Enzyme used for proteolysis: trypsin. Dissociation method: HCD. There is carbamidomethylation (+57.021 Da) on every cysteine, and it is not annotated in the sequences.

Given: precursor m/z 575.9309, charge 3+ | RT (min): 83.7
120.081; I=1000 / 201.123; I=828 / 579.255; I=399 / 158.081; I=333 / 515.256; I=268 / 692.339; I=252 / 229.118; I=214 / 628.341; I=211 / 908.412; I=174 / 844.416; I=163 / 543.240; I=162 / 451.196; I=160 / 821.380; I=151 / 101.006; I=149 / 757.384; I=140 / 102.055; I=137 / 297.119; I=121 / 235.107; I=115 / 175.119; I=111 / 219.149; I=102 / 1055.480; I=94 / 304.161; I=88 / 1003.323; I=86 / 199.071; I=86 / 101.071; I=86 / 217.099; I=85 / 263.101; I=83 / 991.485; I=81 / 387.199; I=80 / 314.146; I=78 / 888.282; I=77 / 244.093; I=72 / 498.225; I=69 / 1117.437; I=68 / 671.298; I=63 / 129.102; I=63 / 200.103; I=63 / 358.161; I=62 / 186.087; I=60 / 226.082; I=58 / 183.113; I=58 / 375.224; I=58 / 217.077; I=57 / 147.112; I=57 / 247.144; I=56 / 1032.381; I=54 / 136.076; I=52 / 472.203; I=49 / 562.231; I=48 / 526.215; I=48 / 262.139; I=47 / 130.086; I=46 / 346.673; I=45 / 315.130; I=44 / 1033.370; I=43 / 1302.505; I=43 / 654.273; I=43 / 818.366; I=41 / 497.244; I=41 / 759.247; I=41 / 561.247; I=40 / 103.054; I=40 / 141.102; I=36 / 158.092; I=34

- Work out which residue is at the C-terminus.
  Arginine, symbol R.

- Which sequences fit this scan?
  DLENAQFSEIQM(ox)ER
ID confidence: high
Other contenders: none

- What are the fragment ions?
  120.08 -> imm F | 201.12 -> a2 | 579.26 -> y4 | 515.26 -> y4-CH4SO | 692.34 -> y5 | 229.12 -> b2 | 628.34 -> y5-CH4SO | 908.41 -> y7 | 844.42 -> y7-CH4SO | 543.24 -> b5 | 451.20 -> y3 | 821.38 -> y6 | 757.38 -> y6-CH4SO | 102.06 -> imm E | 297.12 -> int. ENA-H2O | 235.11 -> int. FS | 175.12 -> y1 | 1055.48 -> y8 | 304.16 -> y2 | 101.07 -> imm Q | 217.10 -> y3-H2O++ | 991.49 -> y8-CH4SO | 387.20 -> y3-CH4SO | 314.15 -> int. NAQ | 244.09 -> int. EN | 671.30 -> b6 | 200.10 -> int. AQ | 358.16 -> b3 | 186.09 -> int. NA | 226.08 -> int. EN-H2O | 472.20 -> b4 | 562.23 -> y4-NH3 | 526.22 -> b5-NH3 | 346.67 -> y5++ | 315.13 -> int. ENA | 654.27 -> b6-NH3 | 818.37 -> b7 | 561.25 -> y4-H2O | 158.09 -> y1-NH3

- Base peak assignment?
  m/z 120.081 corresponds to imm F, i.e. the immonium ion of phenylalanine.